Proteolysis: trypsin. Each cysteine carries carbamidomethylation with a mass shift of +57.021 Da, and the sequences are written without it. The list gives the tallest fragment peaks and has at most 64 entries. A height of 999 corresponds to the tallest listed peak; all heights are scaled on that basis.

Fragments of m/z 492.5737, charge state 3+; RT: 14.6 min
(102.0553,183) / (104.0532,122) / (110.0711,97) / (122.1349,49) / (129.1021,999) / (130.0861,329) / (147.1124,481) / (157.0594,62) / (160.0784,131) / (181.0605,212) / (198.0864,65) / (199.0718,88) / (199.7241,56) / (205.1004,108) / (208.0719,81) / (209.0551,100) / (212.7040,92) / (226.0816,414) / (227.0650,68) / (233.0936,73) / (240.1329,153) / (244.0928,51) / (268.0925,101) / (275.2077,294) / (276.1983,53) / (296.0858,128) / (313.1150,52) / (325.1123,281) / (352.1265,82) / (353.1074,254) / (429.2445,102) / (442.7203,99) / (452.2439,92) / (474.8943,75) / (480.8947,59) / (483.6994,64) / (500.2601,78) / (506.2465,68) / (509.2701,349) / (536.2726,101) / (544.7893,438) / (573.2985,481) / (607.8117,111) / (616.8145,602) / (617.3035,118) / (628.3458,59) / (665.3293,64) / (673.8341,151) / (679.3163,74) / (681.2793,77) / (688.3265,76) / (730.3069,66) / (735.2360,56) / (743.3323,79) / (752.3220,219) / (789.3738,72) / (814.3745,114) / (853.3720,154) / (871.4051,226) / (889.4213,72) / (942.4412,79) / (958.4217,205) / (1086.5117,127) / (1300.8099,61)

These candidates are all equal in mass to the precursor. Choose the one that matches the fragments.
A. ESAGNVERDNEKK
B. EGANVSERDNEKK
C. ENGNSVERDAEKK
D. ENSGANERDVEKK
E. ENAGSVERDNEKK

ENSGANERDVEKK (D). Matched b and y ions: 5 for A, 4 for B, 6 for C, 9 for D and 7 for E.

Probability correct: 99%
Ions assigned: a1+ at 102.0553, y1-H2O+ at 129.1021, y1-NH3+ at 130.0861, y1+ at 147.1124, b2-H2O+ at 226.0816, b2-NH3+ at 227.0650, b2+ at 244.0928, y2+ at 275.2077, b3-H2O+ at 313.1150, y7++ at 452.2439, y8-H2O++ at 500.2601, y8++ at 509.2701, y9-NH3++ at 536.2726, y9++ at 544.7893, y10++ at 573.2985, y11-H2O++ at 607.8117, y11++ at 616.8145, y12-NH3++ at 665.3293, y12++ at 673.8341